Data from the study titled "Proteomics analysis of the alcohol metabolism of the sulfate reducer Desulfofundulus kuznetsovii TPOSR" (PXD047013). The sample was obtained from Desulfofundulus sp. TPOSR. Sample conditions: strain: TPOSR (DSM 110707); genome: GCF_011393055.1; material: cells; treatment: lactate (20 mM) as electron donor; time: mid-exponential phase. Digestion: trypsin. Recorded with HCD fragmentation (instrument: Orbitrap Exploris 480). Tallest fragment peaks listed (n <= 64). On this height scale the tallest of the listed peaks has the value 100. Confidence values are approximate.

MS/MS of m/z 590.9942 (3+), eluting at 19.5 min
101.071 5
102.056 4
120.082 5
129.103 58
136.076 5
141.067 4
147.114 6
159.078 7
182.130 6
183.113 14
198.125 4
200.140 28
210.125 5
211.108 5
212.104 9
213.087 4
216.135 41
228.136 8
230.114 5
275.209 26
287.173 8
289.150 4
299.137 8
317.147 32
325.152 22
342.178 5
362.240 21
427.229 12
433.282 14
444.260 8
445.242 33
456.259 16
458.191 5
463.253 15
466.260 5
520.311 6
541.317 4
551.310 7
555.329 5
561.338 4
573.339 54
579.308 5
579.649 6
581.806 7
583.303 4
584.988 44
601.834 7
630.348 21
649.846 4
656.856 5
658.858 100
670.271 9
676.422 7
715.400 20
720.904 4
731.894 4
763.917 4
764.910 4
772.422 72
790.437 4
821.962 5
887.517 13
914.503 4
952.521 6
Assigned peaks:
y9^2 466.260
y11^2 551.310
y12^2 601.834
y13^2 630.348
y14^2 658.858
y15^2 715.400
y16^2 772.422
y17^2 821.962
b2 228.136
b3 342.178
y14-H2O^2 649.846
y16-NH3^2 763.917
b2-H2O 210.125
b2-NH3 211.108
b3-NH3 325.152
a1 101.071
a2 200.140
parent-H2O^3 584.988
int. GT-H2O 141.067
int. GT 159.078
int. GTA-H2O 212.104
int. GTA 230.114
Assignment: QVNLGGTAVGTGLNASRR, 0.90
Mods: none
Chemical formula: C72H127N27O25
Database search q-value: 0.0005
Protein: Aspartate ammonia-lyase (SAMN02745219_01262, A0A1M6ENG9)
Location: 233-250
Neutral mass: 1769.961 Da
Order not shown by the fragments: A8-V9, G10-R18